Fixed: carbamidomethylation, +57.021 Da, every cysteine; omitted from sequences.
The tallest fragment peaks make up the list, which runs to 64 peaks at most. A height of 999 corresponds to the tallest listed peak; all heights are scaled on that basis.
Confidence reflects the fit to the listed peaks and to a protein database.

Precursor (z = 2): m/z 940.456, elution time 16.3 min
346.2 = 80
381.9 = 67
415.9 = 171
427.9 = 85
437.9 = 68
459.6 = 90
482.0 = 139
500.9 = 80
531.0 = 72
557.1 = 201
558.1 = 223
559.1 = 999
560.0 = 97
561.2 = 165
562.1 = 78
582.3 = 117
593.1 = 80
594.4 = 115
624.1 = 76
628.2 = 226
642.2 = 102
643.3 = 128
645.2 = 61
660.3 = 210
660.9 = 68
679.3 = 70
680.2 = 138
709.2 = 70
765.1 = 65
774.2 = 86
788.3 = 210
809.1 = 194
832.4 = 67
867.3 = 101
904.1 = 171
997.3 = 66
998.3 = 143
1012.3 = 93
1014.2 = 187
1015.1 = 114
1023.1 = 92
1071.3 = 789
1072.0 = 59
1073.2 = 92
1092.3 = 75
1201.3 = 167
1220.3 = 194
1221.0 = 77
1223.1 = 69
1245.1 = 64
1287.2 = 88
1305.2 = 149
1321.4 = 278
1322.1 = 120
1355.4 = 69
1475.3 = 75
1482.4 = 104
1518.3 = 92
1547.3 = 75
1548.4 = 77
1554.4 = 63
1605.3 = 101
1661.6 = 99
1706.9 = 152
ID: DAFASTSEGPEKTPVSTR [99%]
PTMs: none
Calculated mass: 1878.8959 Da
Intensity explained: 46%
Cleavages seen: 8 of 17
Protein's organism: Mus musculus
Order not fixed by the main ion series: D1-F3, A4-T6, P10-E11, P14-R18
Peaks accounted for:
* 346.2 = y3-NH3+
* 559.1 = y5+
* 560.0 = y5+ iso1
* 593.1 = b6+
* 642.2 = y6-H2O+
* 643.3 = y6-NH3+
* 660.3 = y6+
* 680.2 = b7+
* 774.2 = y15++
* 788.3 = y7+
* 809.1 = b8+
* 997.3 = y9-NH3+
* 1014.2 = y9+
* 1015.1 = y9+ iso1
* 1071.3 = y10+
* 1092.3 = b11+
* 1220.3 = b12+
* 1321.4 = b13+

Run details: Sample origin: Mus musculus. Enzymatic digestion was performed using trypsin. Measured on LTQ Orbitrap Velos. The fragment scans are low resolution (about ±0.5 m/z).